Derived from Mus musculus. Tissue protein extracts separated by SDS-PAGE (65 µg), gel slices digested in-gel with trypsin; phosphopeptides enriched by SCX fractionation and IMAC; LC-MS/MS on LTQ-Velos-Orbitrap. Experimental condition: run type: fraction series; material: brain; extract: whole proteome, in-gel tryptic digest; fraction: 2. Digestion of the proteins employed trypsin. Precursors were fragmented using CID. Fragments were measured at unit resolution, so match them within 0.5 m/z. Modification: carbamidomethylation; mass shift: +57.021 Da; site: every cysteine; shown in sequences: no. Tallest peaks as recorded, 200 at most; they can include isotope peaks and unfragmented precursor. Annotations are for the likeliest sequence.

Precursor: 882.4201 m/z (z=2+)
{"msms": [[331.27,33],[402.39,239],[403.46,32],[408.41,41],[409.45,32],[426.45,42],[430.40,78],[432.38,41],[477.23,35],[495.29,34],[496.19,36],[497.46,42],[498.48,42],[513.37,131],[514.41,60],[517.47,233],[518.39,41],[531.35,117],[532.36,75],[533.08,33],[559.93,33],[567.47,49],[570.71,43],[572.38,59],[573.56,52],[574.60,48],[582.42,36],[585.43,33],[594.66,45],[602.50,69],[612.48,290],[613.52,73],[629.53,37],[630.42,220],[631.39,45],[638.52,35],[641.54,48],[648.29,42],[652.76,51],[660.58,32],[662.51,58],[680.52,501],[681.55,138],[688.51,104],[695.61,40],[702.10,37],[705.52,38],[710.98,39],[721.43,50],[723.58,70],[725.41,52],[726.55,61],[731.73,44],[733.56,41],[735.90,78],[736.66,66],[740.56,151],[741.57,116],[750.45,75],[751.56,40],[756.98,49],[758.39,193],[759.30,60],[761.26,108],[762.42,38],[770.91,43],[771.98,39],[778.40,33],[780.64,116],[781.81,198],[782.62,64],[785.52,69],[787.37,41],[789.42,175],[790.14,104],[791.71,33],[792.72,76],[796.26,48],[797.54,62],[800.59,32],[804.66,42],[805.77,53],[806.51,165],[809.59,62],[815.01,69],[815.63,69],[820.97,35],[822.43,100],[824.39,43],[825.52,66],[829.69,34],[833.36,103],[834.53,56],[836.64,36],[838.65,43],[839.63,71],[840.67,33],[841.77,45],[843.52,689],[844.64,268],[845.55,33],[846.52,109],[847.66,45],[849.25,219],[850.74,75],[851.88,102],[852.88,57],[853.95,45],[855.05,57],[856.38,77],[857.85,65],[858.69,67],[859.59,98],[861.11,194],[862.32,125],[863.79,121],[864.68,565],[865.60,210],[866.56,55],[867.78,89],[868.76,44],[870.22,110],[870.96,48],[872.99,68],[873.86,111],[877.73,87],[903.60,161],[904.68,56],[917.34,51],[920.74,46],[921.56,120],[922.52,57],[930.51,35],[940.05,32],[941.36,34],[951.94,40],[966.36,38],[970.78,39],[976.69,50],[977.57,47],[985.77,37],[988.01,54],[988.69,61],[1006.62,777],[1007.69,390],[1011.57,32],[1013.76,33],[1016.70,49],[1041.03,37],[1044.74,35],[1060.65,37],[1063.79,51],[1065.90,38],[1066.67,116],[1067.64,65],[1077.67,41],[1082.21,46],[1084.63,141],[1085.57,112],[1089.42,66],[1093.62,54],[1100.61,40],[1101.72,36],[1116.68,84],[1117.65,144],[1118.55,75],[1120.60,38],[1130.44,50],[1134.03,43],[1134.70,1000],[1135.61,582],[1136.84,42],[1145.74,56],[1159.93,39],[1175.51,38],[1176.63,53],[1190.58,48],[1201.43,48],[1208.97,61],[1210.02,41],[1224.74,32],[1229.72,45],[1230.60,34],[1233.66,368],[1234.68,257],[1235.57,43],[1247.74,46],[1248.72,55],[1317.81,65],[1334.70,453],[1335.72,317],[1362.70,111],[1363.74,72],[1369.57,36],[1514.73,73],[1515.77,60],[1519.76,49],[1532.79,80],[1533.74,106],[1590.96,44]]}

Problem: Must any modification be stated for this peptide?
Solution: No reportable modification.

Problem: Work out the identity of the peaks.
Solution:
mz,ion
402.39,y4
403.46,y4 iso1
430.40,b4
513.37,b5-H2O
514.41,b5-H2O iso1
517.47,y5
518.39,y5 iso1
531.35,b5
602.50,a6
612.48,b6-H2O
613.52,b6-H2O iso1
630.42,b6
631.39,b6 iso1
680.52,y6
681.55,y6 iso1
740.56,b7-H2O
758.39,b7
759.30,b7 iso1
761.26,y12(2+)
780.64,y13-H2O(2+)
789.42,y13(2+)
825.52,y7-H2O
843.52,y7
844.64,y7 iso1
873.86,prec-H2O(2+)
903.60,b8-H2O
921.56,b8
922.52,b8 iso1
1006.62,y8
1007.69,y8 iso1
1066.67,b9-H2O
1084.63,b9
1085.57,b9 iso1
1116.68,y9-H2O
1117.65,y9-NH3
1118.55,y9-NH3 iso1
1134.70,y9
1135.61,y9 iso1
1229.72,b10-H2O
1233.66,y10
1234.68,y10 iso1
1247.74,b10
1334.70,y11
1335.72,y11 iso1
1362.70,b11
1363.74,b11 iso1
1532.79,b13

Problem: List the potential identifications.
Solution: VSGWTVQYYYDGLGR (confidence 99%)

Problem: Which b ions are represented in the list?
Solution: b4, b5, b6, b7, b8, b9, b10, b11 and b13.

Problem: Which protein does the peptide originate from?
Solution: Teneurin-1 (Tenm1, Q9WTS4), residues 2247 to 2261.

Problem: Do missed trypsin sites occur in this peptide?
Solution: None.

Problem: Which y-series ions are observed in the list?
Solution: y4, y5, y6, y7, y8, y9, y10, y11, y12 and y13.